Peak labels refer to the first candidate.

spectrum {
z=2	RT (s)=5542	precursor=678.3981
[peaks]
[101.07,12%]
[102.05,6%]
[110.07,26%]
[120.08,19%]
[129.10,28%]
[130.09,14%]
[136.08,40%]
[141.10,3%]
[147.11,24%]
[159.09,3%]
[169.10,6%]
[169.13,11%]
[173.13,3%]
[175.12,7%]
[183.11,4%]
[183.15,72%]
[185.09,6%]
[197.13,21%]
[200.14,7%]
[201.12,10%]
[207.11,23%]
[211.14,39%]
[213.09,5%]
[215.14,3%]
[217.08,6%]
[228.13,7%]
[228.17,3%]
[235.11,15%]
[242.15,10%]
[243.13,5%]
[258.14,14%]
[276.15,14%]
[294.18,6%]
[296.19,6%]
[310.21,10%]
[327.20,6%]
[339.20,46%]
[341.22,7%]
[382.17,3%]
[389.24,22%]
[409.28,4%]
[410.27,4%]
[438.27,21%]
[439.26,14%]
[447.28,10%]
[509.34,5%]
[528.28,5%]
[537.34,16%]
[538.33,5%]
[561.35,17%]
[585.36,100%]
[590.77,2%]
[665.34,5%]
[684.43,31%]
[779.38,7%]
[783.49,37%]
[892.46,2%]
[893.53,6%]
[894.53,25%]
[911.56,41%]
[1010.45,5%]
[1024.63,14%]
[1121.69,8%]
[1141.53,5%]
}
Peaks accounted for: 147.11 = y1, 276.15 = y2, 389.24 = y3, 585.36 = y5, 684.43 = y6, 783.49 = y7, 911.56 = y8, 1024.63 = y9, 1121.69 = y10, 561.35 = y10 2+, 235.11 = b2, 129.10 = y1-H2O, 130.09 = y1-NH3, 258.14 = y2-H2O, 894.53 = y8-NH3, 447.28 = y8-H2O 2+, 207.11 = a2, 141.10 = int. AP-CO, 169.10 = int. AP, 169.13 = int. VP-CO, 183.15 = int. PL-CO, 197.13 = int. VP, 200.14 = int. QV-CO, 211.14 = int. PL, 215.14 = int. IE-CO, 228.13 = int. QV, 242.15 = int. LQ, 243.13 = int. IE, 296.19 = int. VVP, 310.21 = int. PVI, 327.20 = int. QVV, 339.20 = int. PLQ, 341.22 = int. LQV, 409.28 = int. VPVI, 438.27 = int. PLQV, 439.26 = int. PVIE, 537.34 = int. PLQVV, 101.07 = immonium Q, 102.05 = immonium E, 136.08 = immonium Y
Interpretation: YAPLQVVPVIEK, 99%
PTMs: none; Monoisotopic mass: 1354.7860 Da; Error: -3.2 ppm; Matched intensity: 84%; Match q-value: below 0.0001; Source protein: CYFIP (MEDL_13095, A0A8S3QUP6); Location: 1397-1408

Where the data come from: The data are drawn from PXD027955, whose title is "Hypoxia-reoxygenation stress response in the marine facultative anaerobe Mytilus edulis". Sample from Mytilus edulis. Recorded for this sample: material: digestive gland mitochondria; extract: phosphoprotein enrichment; treatment: normoxic control. Cleaved with trypsin. Acquisition instrument: Q Exactive.